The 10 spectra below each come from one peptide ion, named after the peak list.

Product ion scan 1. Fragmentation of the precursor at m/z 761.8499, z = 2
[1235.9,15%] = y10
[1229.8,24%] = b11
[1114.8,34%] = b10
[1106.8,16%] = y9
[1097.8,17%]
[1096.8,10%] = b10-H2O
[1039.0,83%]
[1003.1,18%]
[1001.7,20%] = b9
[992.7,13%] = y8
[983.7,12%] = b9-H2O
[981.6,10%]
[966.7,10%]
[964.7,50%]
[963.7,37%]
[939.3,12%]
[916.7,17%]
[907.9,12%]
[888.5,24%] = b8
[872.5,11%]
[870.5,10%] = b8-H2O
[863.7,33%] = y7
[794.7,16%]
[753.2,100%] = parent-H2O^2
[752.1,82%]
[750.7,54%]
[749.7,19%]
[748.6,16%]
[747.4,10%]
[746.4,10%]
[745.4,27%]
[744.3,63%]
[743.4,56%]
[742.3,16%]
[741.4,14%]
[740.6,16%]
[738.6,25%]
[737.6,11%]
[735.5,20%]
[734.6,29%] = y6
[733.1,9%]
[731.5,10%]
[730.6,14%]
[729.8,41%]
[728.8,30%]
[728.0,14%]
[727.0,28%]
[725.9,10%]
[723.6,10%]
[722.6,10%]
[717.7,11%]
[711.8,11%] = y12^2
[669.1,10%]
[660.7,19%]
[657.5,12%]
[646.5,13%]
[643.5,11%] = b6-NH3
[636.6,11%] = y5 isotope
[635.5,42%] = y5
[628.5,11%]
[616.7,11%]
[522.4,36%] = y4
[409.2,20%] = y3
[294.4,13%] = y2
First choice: TGEENEEVLLDM[+15.9949]K 99%
Modified residues: oxidation on M12; Precursor neutral mass: 1521.685 Da; Order taken from the database: G2-E3, M12-K13

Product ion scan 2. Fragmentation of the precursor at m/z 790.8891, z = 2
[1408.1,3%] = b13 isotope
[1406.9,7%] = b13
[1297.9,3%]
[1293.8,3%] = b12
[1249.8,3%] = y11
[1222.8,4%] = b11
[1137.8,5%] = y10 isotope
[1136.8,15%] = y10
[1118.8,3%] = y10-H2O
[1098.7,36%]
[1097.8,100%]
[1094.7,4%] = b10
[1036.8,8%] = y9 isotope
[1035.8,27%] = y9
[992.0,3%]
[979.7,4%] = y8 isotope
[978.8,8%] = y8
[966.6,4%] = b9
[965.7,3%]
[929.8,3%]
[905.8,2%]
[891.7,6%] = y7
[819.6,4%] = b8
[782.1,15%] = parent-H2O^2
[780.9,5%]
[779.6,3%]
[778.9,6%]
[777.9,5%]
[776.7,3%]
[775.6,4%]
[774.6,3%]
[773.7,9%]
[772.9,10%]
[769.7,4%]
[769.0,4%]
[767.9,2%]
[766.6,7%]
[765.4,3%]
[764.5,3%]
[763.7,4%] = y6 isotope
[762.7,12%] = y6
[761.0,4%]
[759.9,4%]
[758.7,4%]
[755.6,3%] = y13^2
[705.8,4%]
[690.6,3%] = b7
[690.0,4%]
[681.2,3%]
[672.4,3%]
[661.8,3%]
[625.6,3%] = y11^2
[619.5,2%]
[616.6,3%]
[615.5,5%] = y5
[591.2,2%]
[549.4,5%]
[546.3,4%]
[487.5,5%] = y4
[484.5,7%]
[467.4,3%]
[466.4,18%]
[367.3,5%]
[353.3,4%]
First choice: AMELTGSEFQQALR 99%
Modified residues: none; Precursor neutral mass: 1579.764 Da; Order taken from the database: M2-E3

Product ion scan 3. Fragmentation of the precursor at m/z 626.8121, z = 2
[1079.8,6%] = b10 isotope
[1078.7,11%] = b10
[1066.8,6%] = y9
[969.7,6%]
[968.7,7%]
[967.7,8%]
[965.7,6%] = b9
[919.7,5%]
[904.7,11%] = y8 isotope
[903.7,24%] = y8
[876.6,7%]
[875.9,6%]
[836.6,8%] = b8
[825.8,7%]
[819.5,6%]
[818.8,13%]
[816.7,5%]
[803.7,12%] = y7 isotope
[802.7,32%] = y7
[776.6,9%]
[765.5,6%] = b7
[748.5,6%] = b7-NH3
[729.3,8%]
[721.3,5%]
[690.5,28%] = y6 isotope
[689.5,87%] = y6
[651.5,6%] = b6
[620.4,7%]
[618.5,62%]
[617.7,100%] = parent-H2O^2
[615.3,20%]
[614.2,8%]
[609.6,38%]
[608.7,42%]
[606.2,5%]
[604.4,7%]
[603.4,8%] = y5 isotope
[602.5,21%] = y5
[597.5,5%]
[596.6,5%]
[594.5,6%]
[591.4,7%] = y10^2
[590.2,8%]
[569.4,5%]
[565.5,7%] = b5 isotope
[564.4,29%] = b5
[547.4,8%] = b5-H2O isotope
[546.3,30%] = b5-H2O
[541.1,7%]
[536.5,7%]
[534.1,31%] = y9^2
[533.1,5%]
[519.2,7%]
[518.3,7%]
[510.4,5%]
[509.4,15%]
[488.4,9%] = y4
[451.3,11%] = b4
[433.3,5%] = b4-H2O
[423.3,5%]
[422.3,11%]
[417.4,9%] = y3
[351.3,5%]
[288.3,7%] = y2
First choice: ADYTLSNAEIR 99%
Modified residues: none; Precursor neutral mass: 1251.610 Da; Order taken from the database: none

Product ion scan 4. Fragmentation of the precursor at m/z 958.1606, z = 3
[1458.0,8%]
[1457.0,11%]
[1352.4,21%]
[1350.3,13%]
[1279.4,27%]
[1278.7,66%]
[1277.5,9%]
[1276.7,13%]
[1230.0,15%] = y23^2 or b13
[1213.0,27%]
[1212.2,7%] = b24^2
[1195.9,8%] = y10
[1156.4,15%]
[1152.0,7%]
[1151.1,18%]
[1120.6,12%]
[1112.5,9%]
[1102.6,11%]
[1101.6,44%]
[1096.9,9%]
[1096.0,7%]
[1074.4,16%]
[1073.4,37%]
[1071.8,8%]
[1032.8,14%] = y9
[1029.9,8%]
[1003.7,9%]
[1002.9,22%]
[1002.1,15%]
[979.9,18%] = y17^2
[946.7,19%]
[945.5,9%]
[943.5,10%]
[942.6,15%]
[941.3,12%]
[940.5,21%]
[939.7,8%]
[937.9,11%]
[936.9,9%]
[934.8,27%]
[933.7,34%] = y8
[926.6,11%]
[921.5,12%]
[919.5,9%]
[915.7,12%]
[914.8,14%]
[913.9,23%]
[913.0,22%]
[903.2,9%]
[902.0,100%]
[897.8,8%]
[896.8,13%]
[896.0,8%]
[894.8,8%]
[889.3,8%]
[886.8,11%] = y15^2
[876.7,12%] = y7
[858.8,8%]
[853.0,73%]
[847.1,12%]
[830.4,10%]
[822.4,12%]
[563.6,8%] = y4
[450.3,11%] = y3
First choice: AVFPSAVGSVGEKPSTYYVGNQAIQFR 90%
Modified residues: none; Precursor neutral mass: 2871.460 Da; Order taken from the database: A1-V10, G11-E12, K13-Y17, N21-A23, Q25-R27

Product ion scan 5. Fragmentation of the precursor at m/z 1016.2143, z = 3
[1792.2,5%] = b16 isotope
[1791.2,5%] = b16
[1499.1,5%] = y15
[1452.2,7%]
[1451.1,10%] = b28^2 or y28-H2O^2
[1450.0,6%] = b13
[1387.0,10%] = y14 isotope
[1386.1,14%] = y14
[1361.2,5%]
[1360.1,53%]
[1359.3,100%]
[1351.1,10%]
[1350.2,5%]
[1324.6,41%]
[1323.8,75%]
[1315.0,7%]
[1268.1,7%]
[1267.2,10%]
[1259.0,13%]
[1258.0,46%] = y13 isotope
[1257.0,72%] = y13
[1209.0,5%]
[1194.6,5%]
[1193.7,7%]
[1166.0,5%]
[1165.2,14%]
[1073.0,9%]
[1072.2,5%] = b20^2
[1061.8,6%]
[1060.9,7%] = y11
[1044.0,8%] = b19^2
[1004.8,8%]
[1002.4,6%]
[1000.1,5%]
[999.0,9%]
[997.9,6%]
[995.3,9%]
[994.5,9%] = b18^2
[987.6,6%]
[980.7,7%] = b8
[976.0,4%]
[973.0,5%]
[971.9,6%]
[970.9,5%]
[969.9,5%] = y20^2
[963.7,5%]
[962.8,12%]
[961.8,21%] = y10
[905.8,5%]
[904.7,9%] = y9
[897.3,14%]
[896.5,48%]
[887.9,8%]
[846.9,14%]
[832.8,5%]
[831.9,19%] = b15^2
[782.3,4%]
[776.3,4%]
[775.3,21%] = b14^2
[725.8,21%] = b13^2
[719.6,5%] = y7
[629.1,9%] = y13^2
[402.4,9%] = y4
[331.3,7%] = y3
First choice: QLFQDYKGEVAAVVLEPVVGNAGFIAPSK 99%
Modified residues: none; Precursor neutral mass: 3045.621 Da; Order taken from the database: Q1-G8, V10-V13, P17-V18, N21-A22, G23-I25, P27-K29

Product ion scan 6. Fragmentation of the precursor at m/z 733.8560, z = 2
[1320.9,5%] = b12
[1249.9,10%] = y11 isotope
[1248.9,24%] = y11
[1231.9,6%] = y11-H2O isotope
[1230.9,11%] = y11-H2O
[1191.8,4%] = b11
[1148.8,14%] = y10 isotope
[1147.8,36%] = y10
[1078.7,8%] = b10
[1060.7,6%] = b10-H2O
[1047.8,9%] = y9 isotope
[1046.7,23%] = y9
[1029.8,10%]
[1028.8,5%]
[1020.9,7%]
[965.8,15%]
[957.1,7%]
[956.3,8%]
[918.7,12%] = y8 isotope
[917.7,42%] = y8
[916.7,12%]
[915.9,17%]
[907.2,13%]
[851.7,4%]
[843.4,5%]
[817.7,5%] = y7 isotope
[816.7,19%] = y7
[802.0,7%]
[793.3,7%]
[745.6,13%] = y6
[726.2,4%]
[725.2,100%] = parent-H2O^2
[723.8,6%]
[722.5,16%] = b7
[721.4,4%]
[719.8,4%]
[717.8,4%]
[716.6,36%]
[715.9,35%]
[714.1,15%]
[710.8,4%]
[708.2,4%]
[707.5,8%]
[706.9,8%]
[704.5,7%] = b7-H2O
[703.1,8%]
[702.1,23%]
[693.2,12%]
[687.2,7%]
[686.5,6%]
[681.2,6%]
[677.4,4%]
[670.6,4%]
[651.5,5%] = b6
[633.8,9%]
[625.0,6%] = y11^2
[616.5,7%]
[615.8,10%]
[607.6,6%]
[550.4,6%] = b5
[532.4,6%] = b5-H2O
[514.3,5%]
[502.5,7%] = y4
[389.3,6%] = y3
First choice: M[+15.9949]ATTETANELLEK 99%
Modified residues: oxidation on M1; Precursor neutral mass: 1465.697 Da; Order taken from the database: M1-A2, N8-E9

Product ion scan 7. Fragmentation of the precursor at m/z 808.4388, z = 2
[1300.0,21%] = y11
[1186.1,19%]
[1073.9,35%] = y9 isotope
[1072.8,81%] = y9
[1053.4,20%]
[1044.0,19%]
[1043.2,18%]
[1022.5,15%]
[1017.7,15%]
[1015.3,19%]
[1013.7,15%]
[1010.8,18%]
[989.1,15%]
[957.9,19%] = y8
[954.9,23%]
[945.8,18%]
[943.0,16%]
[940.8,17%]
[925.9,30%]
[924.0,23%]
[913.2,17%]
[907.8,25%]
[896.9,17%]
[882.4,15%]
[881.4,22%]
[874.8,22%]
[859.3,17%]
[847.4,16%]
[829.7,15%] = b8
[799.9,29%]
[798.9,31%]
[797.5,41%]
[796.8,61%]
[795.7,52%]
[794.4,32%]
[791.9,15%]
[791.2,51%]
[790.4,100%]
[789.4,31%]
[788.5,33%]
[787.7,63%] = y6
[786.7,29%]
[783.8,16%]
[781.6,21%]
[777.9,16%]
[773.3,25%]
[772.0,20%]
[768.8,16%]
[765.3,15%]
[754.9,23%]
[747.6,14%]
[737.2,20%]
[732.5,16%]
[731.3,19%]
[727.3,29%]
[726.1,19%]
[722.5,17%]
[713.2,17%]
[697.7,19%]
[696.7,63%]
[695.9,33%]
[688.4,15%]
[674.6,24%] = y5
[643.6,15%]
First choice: NTTNIDAVIDWLIK 90%
Modified residues: none; Precursor neutral mass: 1614.863 Da; Order taken from the database: N1-T3, N4-I5, A7-V8, D10-K14

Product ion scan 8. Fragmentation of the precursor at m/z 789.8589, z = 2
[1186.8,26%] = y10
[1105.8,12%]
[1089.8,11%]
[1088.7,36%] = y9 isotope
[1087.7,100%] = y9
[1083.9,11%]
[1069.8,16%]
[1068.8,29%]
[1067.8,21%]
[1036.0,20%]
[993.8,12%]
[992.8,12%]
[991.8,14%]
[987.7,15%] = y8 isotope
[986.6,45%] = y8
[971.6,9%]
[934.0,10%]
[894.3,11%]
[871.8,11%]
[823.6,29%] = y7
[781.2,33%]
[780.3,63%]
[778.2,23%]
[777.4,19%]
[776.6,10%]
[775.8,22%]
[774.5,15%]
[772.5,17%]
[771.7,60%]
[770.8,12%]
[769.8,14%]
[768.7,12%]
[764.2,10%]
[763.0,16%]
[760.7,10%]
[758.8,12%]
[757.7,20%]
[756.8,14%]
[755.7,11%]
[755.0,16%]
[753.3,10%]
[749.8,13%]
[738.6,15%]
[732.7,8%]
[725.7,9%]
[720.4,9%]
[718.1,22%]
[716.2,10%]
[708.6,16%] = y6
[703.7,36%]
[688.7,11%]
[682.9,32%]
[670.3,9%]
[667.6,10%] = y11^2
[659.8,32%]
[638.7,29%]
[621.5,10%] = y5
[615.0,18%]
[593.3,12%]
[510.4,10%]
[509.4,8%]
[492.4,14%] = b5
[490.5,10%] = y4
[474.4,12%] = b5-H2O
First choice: TGSFVTYDSMESVR 99%
Modified residues: none; Precursor neutral mass: 1577.703 Da; Order taken from the database: T1-S3, E11-R14

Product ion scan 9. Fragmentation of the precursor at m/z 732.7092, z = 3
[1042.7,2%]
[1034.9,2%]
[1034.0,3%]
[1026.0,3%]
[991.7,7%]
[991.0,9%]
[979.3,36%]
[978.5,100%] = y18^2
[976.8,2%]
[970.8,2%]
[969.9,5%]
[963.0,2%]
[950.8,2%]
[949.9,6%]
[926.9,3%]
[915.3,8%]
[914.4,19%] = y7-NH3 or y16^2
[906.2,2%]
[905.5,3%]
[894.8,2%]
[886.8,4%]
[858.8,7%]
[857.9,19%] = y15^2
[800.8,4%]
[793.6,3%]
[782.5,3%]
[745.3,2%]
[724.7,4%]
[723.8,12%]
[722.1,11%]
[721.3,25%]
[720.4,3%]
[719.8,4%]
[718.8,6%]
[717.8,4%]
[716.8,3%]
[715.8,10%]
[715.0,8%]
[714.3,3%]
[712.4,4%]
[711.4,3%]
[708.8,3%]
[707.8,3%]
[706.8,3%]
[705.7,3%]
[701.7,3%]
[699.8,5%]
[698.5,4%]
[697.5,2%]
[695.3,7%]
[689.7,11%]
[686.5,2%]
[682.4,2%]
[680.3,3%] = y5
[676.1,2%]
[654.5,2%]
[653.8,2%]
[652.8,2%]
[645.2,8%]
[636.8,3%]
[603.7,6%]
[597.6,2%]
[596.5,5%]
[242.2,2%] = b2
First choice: LQGAINFNGGGHVNHSIFWK 90%
Modified residues: none; Precursor neutral mass: 2195.106 Da; Order taken from the database: L1-Q2, G3-I5, N6-H15, S16-K20

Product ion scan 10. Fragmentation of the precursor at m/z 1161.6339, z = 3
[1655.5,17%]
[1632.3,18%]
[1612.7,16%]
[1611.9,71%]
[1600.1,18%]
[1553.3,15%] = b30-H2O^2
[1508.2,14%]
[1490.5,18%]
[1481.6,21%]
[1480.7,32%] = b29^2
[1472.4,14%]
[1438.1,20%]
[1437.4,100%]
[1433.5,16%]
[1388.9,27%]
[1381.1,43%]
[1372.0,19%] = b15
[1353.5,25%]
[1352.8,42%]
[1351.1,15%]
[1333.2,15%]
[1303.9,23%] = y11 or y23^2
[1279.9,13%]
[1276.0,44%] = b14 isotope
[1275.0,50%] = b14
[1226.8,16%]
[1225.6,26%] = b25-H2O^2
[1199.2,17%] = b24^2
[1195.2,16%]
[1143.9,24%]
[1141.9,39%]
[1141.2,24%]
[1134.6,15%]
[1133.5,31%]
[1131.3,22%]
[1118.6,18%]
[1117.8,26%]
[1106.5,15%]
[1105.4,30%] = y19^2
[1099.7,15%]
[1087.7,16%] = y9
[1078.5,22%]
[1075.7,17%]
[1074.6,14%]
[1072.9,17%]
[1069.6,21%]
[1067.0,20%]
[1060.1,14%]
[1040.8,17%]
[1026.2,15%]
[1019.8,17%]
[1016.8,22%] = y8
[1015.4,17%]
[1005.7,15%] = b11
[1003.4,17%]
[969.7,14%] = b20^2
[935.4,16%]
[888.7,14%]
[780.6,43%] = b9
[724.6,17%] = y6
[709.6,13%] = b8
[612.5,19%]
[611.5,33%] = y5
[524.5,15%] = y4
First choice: EAPAVGLAAPQIGVPLQIIVLEDTAEYISYVSR 90%
Modified residues: none; Precursor neutral mass: 3481.880 Da; Order taken from the database: E1-A8, P10-Q11, I12-V14, L16-V20, L21-T24, E26-Y27, Y30-R33

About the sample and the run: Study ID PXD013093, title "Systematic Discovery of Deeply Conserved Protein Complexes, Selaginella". Species sampled: Selaginella moellendorffii. Protease used: trypsin. Instrument used: Orbitrap Fusion Lumos. Fragment tolerance: 0.5 m/z.